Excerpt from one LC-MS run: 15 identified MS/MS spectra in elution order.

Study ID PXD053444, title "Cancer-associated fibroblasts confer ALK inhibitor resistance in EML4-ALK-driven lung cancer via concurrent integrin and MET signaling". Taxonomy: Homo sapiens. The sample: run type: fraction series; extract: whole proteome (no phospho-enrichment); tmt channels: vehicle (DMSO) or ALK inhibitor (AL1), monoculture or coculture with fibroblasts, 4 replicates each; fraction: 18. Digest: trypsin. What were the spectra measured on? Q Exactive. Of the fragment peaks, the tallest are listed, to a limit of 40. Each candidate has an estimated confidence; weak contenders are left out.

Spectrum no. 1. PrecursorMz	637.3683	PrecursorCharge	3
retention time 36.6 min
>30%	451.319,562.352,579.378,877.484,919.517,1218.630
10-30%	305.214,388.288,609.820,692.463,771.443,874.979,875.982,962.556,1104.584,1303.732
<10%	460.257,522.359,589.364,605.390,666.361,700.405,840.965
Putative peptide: [+304.2071]-NRAAAMANNLQK[+304.2071]
How sure: good, 90%
Mods: a TMTpro tag on the N-terminus and a TMTpro tag on K12
Calculated monoisotopic mass: 1909.0813 Da
What each peak is: 451.319 = y1+, 579.378 = y2+, 692.463 = y3+, 919.517 = b6+, 460.257 = b6++, 1104.584 = b8+, 1218.630 = b9+, 609.820 = b9++, 666.361 = b10++, 562.352 = y2-NH3+, 700.405 = b4-NH3+, 771.443 = b5-NH3+, 305.214 = whole tag

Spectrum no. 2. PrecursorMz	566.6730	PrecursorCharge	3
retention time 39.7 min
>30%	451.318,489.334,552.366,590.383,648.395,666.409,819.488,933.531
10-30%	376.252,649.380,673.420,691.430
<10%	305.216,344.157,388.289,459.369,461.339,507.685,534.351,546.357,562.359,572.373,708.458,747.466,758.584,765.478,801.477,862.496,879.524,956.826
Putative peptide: [+304.2071]-AITTQNVNTK[+304.2071]
How sure: firm, 99%
Mods: a TMTpro tag on the N-terminus and a TMTpro tag on K10
Calculated monoisotopic mass: 1696.9969 Da
What each peak is: 451.318 = y1+, 552.366 = y2+, 666.409 = y3+, 765.478 = y4+, 879.524 = y5+, 376.252 = b1+, 489.334 = b2+, 590.383 = b3+, 691.430 = b4+, 819.488 = b5+, 933.531 = b6+, 534.351 = y2-H2O+, 648.395 = y3-H2O+, 649.380 = y3-NH3+, 747.466 = y4-H2O+, 862.496 = y5-NH3+, 572.373 = b3-H2O+, 673.420 = b4-H2O+, 801.477 = b5-H2O+, 461.339 = a2+, 344.157 = int TQN, 305.216 = whole tag

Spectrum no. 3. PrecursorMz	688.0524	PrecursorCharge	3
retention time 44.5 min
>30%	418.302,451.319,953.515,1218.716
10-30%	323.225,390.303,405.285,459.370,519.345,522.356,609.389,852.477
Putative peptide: [+304.2071]-LTAFDRTNTESAK[+304.2071]
How sure: firm, 99%
Mods: a TMTpro tag on the N-terminus and a TMTpro tag on K13
Calculated monoisotopic mass: 2061.1352 Da
What each peak is: 451.319 = y1+, 522.356 = y2+, 609.389 = y3+, 953.515 = y6+, 418.302 = b1+, 519.345 = b2+, 852.477 = b5+, 390.303 = a1+

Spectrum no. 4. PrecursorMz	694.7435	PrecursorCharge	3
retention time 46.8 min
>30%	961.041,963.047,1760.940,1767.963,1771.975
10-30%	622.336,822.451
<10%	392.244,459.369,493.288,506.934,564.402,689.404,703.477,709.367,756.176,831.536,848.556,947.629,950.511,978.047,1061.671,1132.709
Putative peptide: [+304.2071]-STESLQANVQRLK[+304.2071]
How sure: firm, 99%
Mods: a TMTpro tag on the N-terminus and a TMTpro tag on K13
Calculated monoisotopic mass: 2081.2090 Da
What each peak is: 564.402 = y2+, 848.556 = y4+, 947.629 = y5+, 1061.671 = y6+, 1132.709 = y7+, 392.244 = b1+, 493.288 = b2+, 622.336 = b3+, 709.367 = b4+, 822.451 = b5+, 950.511 = b6+, 703.477 = y3-NH3+, 831.536 = y4-NH3+

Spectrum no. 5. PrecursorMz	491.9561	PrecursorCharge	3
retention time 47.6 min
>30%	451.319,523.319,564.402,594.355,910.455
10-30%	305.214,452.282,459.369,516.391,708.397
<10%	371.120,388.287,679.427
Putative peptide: [+304.2071]-FAANSDLK[+304.2071]
How sure: firm, 99%
Mods: a TMTpro tag on the N-terminus and a TMTpro tag on K8
Calculated monoisotopic mass: 1472.8484 Da
What each peak is: 451.319 = y1+, 564.402 = y2+, 679.427 = y3+, 452.282 = b1+, 523.319 = b2+, 594.355 = b3+, 708.397 = b4+, 910.455 = b6+, 305.214 = whole tag

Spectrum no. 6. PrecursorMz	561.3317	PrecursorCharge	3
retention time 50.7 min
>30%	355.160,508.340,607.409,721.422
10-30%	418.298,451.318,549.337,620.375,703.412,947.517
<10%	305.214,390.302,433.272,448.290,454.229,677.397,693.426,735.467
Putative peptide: [+304.2071]-IMATPEQVGK[+304.2071]
How sure: firm, 99%
Mods: a TMTpro tag on the N-terminus and a TMTpro tag on K10
Calculated monoisotopic mass: 1680.9730 Da
What each peak is: 451.318 = y1+, 508.340 = y2+, 607.409 = y3+, 735.467 = y4+, 418.298 = b1+, 549.337 = b2+, 620.375 = b3+, 721.422 = b4+, 947.517 = b6+, 703.412 = b4-H2O+, 390.302 = a1+, 693.426 = a4+, 355.160 = int PEQ, 454.229 = int PEQV, 305.214 = whole tag

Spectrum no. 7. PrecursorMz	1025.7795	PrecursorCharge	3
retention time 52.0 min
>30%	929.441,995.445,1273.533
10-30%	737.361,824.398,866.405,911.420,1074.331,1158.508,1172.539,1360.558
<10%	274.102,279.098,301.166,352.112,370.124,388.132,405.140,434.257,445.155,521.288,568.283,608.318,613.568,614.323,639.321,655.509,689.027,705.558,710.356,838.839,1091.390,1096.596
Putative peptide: [+304.2071]-ESSEEEYDSGVEEEGWPRQADAANS
How sure: good, 90%
Mods: a TMTpro tag on the N-terminus
Calculated monoisotopic mass: 3074.3186 Da
What each peak is: 929.441 = y9+, 1172.539 = y11+, 434.257 = b1+, 521.288 = b2+, 608.318 = b3+, 737.361 = b4+, 866.405 = b5+, 995.445 = b6+, 1158.508 = b7+, 1273.533 = b8+, 1360.558 = b9+, 274.102 = y3-NH3+, 279.098 = int YD, 370.124 = int EEE-H2O, 388.132 = int EEE, 445.155 = int EEEG, 568.283 = int PRQAD, 639.321 = int PRQADA

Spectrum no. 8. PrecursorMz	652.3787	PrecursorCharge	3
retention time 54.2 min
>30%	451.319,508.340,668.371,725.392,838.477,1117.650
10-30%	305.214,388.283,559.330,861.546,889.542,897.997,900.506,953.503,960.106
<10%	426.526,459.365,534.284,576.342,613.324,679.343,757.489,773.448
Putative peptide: [+304.2071]-RDITVLDLGC[+57.0215]GK[+304.2071]
How sure: firm, 99%
Mods: a TMTpro tag on the N-terminus, carbamidomethylation on C10 and a TMTpro tag on K12
Calculated monoisotopic mass: 1954.1167 Da
What each peak is: 451.319 = y1+, 508.340 = y2+, 668.371 = y3+, 725.392 = y4+, 838.477 = y5+, 953.503 = y6+, 576.342 = b2+, 889.542 = b5+, 1117.650 = b7+, 559.330 = b7++, 773.448 = b4-NH3+, 861.546 = a5+, 305.214 = whole tag

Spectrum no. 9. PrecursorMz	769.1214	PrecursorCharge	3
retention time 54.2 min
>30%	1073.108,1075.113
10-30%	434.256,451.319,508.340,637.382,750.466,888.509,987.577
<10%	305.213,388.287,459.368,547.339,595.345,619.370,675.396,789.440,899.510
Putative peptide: [+304.2071]-ELQNVVGRNQLLEGK[+304.2071]
How sure: firm, 99%
Mods: a TMTpro tag on the N-terminus and a TMTpro tag on K15
Calculated monoisotopic mass: 2304.3411 Da
What each peak is: 451.319 = y1+, 508.340 = y2+, 637.382 = y3+, 750.466 = y4+, 434.256 = b1+, 547.339 = b2+, 675.396 = b3+, 789.440 = b4+, 888.509 = b5+, 987.577 = b6+, 899.510 = b13++, 619.370 = y3-H2O+, 305.213 = whole tag

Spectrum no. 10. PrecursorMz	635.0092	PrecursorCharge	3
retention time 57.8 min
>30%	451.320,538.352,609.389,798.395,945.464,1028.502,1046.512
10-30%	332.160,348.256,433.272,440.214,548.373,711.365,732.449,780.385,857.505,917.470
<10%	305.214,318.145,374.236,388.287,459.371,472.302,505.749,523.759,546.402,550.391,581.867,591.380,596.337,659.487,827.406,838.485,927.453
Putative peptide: [+304.2071]-QYDSFTFTASK[+304.2071]
How sure: firm, 99%
Mods: a TMTpro tag on the N-terminus and a TMTpro tag on K11
Calculated monoisotopic mass: 1902.0020 Da
What each peak is: 451.320 = y1+, 538.352 = y2+, 609.389 = y3+, 857.505 = y5+, 433.272 = b1+, 596.337 = b2+, 711.365 = b3+, 798.395 = b4+, 945.464 = b5+, 1046.512 = b6+, 591.380 = y3-H2O+, 780.385 = b4-H2O+, 927.453 = b5-H2O+, 1028.502 = b6-H2O+, 917.470 = a5+, 305.214 = whole tag

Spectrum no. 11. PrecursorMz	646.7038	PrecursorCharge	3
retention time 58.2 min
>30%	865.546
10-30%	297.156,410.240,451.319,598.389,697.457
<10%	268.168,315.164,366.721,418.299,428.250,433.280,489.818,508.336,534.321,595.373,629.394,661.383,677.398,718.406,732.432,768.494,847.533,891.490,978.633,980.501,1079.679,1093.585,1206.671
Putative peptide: [+304.2071]-INEGFDLLHSGK[+304.2071]
How sure: firm, 99%
Mods: a TMTpro tag on the N-terminus and a TMTpro tag on K12
Calculated monoisotopic mass: 1937.0868 Da
What each peak is: 451.319 = y1+, 595.373 = y3+, 732.432 = y4+, 366.721 = y4++, 418.299 = b1+, 661.383 = b3+, 718.406 = b4+, 980.501 = b6+, 1093.585 = b7+, 1206.671 = b8+

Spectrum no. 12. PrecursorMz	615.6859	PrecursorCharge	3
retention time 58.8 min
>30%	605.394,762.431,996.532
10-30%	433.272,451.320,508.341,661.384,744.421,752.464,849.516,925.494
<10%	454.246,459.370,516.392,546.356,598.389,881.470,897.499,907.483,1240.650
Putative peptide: [+304.2071]-QLDTYAPFPGK[+304.2071]
How sure: firm, 99%
Mods: a TMTpro tag on the N-terminus and a TMTpro tag on K11
Calculated monoisotopic mass: 1844.0329 Da
What each peak is: 451.320 = y1+, 508.341 = y2+, 605.394 = y3+, 752.464 = y4+, 849.516 = y5+, 433.272 = b1+, 546.356 = b2+, 661.384 = b3+, 762.431 = b4+, 925.494 = b5+, 996.532 = b6+, 1240.650 = b8+, 744.421 = b4-H2O+, 907.483 = b5-H2O+, 897.499 = a5+

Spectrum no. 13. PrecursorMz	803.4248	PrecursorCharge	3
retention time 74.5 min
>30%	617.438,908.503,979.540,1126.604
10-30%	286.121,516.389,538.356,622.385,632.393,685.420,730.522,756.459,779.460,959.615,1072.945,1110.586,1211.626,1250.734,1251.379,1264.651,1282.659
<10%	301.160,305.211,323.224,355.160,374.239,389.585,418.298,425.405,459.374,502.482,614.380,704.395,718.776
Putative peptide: [+304.2071]-LVDFEAMTAPGSEAFSK[+304.2071]
How sure: firm, 99%
Mods: a TMTpro tag on the N-terminus and a TMTpro tag on K17
Calculated monoisotopic mass: 2407.2590 Da
What each peak is: 538.356 = y2+, 685.420 = y3+, 756.459 = y4+, 1126.604 = y8+, 418.298 = b1+, 632.393 = b3+, 779.460 = b4+, 908.503 = b5+, 979.540 = b6+, 1110.586 = b7+, 1211.626 = b8+, 1282.659 = b9+, 614.380 = b3-H2O+, 1264.651 = b9-H2O+

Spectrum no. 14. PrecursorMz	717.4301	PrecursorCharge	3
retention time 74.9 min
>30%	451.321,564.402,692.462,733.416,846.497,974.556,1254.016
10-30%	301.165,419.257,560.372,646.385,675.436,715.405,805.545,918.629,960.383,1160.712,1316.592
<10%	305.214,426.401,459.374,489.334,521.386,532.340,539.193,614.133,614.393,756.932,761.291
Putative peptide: [+304.2071]-NINSLQEELLQLK[+304.2071]
How sure: firm, 99%
Mods: a TMTpro tag on the N-terminus and a TMTpro tag on K13
Calculated monoisotopic mass: 2149.2604 Da
What each peak is: 451.321 = y1+, 564.402 = y2+, 692.462 = y3+, 805.545 = y4+, 918.629 = y5+, 419.257 = b1+, 532.340 = b2+, 646.385 = b3+, 733.416 = b4+, 846.497 = b5+, 974.556 = b6+, 675.436 = y3-NH3+, 715.405 = b4-H2O+, 305.214 = whole tag

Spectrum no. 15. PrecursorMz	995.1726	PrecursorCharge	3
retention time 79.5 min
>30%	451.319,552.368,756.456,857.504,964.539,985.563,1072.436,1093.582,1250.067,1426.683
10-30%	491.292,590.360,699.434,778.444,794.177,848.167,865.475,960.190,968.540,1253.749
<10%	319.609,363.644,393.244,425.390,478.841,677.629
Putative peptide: [+304.2071]-WVSTSVESMDWDSAIQTGFTK[+304.2071]
How sure: firm, 99%
Mods: a TMTpro tag on the N-terminus and a TMTpro tag on K21
Calculated monoisotopic mass: 2982.4930 Da
What each peak is: 451.319 = y1+, 552.368 = y2+, 699.434 = y3+, 756.456 = y4+, 857.504 = y5+, 985.563 = y6+, 491.292 = b1+, 590.360 = b2+, 778.444 = b4+, 865.475 = b5+, 964.539 = b6+, 1093.582 = b7+, 1426.683 = b10+, 968.540 = y6-NH3+